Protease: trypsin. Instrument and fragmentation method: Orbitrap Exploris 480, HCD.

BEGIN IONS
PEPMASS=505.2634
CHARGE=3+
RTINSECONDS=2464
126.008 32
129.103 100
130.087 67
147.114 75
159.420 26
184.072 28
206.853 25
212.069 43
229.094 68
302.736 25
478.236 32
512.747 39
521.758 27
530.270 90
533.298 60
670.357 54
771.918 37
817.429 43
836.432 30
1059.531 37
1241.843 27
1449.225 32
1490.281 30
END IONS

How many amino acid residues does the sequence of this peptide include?
Length: 13 residues.

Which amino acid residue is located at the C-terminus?
Lysine [K].

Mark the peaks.
147.114 is y1; 533.298 is y5; 670.357 is y6; 817.429 is y7; 1059.531 is y9; 530.270 is y9 2+; 229.094 is b2; 129.103 is y1-H2O; 130.087 is y1-NH3; 521.758 is y9-NH3 2+; 212.069 is b2-NH3

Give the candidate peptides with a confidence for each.
NNILNQFHSGLEK, probability 99%

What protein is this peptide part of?
Conserved oligomeric Golgi complex subunit 8 (LOC113498439, A0A7E5W0T4), residues 376 to 388.

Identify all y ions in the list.
y1, y5, y6, y7 and y9.

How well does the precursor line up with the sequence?
-0.1 ppm, based on a calculated m/z of 505.2634.